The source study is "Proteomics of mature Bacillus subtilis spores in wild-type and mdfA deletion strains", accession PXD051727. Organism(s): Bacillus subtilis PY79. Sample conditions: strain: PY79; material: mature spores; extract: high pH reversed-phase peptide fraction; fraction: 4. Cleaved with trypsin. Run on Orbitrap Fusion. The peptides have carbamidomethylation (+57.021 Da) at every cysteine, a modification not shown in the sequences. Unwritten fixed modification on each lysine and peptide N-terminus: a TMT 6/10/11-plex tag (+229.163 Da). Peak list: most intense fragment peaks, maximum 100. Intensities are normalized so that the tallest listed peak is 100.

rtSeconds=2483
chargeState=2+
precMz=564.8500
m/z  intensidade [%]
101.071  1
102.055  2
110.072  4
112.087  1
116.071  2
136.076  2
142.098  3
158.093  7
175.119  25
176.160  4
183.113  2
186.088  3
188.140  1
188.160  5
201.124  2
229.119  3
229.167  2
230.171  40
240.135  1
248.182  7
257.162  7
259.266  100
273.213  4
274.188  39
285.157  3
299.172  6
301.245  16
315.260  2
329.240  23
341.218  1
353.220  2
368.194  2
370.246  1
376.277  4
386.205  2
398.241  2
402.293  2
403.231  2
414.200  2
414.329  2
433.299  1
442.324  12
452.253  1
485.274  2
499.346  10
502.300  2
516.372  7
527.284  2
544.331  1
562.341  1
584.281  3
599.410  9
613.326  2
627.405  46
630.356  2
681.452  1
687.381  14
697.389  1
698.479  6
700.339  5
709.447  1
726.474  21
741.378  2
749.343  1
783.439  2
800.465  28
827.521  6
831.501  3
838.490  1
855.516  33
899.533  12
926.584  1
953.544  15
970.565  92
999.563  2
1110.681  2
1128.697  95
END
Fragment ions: [(175.119, "y1"), (274.188, "y2"), (403.231, "y3"), (502.300, "y4"), (630.356, "y5"), (687.381, "y6"), (800.465, "y7"), (329.240, "b1"), (442.324, "b2"), (499.346, "b3"), (627.405, "b4"), (726.474, "b5"), (855.516, "b6"), (158.093, "y1-17"), (257.162, "y2-17"), (386.205, "y3-17"), (485.274, "y4-17"), (783.439, "y7-17"), (709.447, "b5-17"), (838.490, "b6-17"), (301.245, "a1"), (414.329, "a2"), (599.410, "a4"), (698.479, "a5"), (827.521, "a6"), (1128.697, "parent"), (285.157, "GQV internal"), (299.172, "IGQ internal"), (398.241, "IGQV internal"), (414.200, "GQVE internal"), (101.071, "imm(Q)"), (102.055, "imm(E)"), (112.087, "imm(R-17)"), (230.171, "whole tag")]
Leading candidate: VIGQVEVR
Posterior probability: 0.99
Theoretical neutral mass: 1127.6865 Da | Precursor error: -1.0 ppm | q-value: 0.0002 | Organism: Bacillus subtilis | Order not shown by the fragments: none